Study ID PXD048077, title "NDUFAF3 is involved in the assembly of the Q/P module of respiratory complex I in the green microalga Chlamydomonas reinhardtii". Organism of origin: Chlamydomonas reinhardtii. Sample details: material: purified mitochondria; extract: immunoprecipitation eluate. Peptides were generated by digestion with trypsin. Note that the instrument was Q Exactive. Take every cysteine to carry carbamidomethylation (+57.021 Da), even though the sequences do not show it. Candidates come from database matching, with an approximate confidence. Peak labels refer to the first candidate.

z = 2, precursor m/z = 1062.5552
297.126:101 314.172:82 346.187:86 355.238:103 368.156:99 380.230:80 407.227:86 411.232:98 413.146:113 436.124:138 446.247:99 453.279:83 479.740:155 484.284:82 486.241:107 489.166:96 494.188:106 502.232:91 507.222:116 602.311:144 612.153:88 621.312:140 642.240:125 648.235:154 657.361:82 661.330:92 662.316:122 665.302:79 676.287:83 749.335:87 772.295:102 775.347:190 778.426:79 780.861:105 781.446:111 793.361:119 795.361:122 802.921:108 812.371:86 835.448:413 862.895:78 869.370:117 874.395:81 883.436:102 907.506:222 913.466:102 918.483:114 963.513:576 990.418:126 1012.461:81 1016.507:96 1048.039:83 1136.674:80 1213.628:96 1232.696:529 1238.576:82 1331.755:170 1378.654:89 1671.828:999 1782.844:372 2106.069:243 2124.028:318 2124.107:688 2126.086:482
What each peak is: 411.232: y3 +TYK, 835.448: y7, 963.513: y9 +GA, 1232.696: y12 +GLV, 1331.755: y13 +V, 507.222: b4, 665.302: b6 +GT, 793.361: b7 +Q, 621.312: y5-H2O, 775.347: b7-H2O, 2124.107: parent
Peptide matches:
1. MFLDGTQVGLVGAPVDLTYK (90%)
Molecular formula: C97H154N22O29S
Calculated monoisotopic mass: 2123.0973 Da
Error: -0.7 ppm
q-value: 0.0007